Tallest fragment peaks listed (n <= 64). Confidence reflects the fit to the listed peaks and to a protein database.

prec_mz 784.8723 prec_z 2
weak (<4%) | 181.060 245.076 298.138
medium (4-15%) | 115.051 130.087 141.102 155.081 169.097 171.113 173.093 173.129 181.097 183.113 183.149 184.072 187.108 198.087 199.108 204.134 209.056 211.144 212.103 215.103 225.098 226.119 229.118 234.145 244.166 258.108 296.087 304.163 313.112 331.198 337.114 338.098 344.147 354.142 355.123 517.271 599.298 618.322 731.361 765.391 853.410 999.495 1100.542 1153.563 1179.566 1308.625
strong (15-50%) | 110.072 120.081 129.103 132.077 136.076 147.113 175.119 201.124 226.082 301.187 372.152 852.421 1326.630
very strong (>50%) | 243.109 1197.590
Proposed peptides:
1) NQEPTFSFTNVER 99%
Modified residues: none; Monoisotopic mass: 1567.7267 Da; Error: +2.1 ppm; Bond coverage: 10 of 12; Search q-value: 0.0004; Protein: Vitellogenin-6 (vit-6, P18948); Location: 174-186; Species: Caenorhabditis elegans; Measured neutral mass: 1567.730 Da; Residues the ladder does not order: N1-Q2, N10-V11
Ion assignments: 120.081 (imm F), 171.113 (internal PT-CO), 175.119 (y1), 181.097 (internal PT-H2O), 199.108 (internal PT), 201.124 (internal VE-CO), 225.098 (b2-H2O), 226.082 (b2-NH3), 229.118 (internal VE), 243.109 (b2), 258.108 (internal QE), 304.163 (y2), 354.142 (b3-H2O), 355.123 (b3-NH3), 372.152 (b3), 517.271 (y4), 599.298 (y10²⁺), 618.322 (y5), 765.391 (y6), 852.421 (y7), 999.495 (y8), 1100.542 (y9), 1179.566 (y10-H2O), 1197.590 (y10), 1308.625 (y11-H2O), 1326.630 (y11)

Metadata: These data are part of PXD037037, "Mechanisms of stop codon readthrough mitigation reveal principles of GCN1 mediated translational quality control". The study covers Caenorhabditis elegans and Homo sapiens. Digestion was done with trypsin. Fragment spectra were generated by HCD and measured on Q Exactive HF.